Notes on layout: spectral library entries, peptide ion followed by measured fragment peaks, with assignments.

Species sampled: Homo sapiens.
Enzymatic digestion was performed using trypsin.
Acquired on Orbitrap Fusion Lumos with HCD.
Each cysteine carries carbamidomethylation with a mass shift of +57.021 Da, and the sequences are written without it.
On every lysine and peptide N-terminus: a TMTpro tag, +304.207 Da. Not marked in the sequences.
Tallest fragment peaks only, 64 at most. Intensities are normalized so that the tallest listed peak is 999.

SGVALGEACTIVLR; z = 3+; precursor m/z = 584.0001
141.066 16
157.133 24
158.092 13 y1-NH3
159.076 38 int(GE-CO)
170.044 28
171.112 35 int(VA)
175.119 142 y1
178.400 15
178.403 71
178.410 500
187.071 132 int(GE)
187.144 16
199.789 16
201.087 16 int(EA)
230.170 14
232.075 15 int(AC)
242.113 17
242.150 17 int(ALG)
244.075 14
258.108 29 int(GEA)
271.176 32 y2-NH3
288.202 81 y2
300.155 37 int(LGE)
305.214 18 whole tag
310.190 49
315.112 15 int(ACT-H2O)
333.123 16 int(ACT)
357.159 15 int(CTI-H2O)
366.733 54
370.244 15 y3-NH3
371.192 14 int(ALGE)
372.214 14 y6-H2O²⁺
375.169 22 int(CTI)
381.221 15 y6²⁺
381.246 31
387.271 135 y3
392.246 35 b1
395.243 65
449.268 146 b2
459.765 15
474.237 13 int(CTIV)
500.355 114 y4
520.342 93 a3
547.334 18
548.337 499 b3
591.379 55 a4
601.403 231 y5
618.371 25
619.374 999 b4
652.413 27
704.463 26 a5
732.458 169 b5
761.433 341 y6
789.479 131 b6
832.470 289 y7
890.528 13 a7
909.515 17
918.521 63 b7
929.659 14
961.513 106 y8
989.560 28 b8
1000.524 50 y9-H2O
1018.534 377 y9
1131.618 51 y10
Certainty: 99%

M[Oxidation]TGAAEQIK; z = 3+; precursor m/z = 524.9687
173.092 52 int(AE-CO)
178.409 142
197.128 63
201.087 135 int(AE)
214.155 22
226.163 14 y1²⁺
226.628 19
230.170 39
233.180 16
240.098 109 int(EQ-H2O)
255.140 22
258.109 45 int(EQ)
263.155 32
268.147 73
272.124 14 int(AAE)
277.152 36
282.706 22 y2²⁺
283.650 57
296.658 198
305.215 47 whole tag
305.663 175
308.160 31
311.135 14 int(AEQ-H2O)
329.146 45 int(AEQ)
332.177 18
337.730 92
341.182 154
376.700 62
388.252 20
388.288 30
450.318 37
451.320 999 y1
452.250 82 b1
461.305 14
546.321 43 b3-CH4SO
553.298 35 b2
563.402 17
564.404 436 y2
589.363 37
610.319 264 b3
617.358 121 b4-CH4SO
653.362 89 a4
660.400 16
663.346 16 b4-H2O
674.451 20 y3-H2O
675.436 132 y3-NH3
680.355 24
681.356 573 b4
688.395 97 b5-CH4SO
692.463 128 y3
724.399 28 a5
752.393 330 b5
786.468 49
789.442 14
803.494 25 y4-H2O
804.484 14 y4-NH3
817.437 80 b6-CH4SO
821.505 40 y4
853.441 22 a6
881.436 194 b6
898.462 14
945.496 44 b7-CH4SO
981.498 15 a7
1009.493 106 b7
Certainty: 99%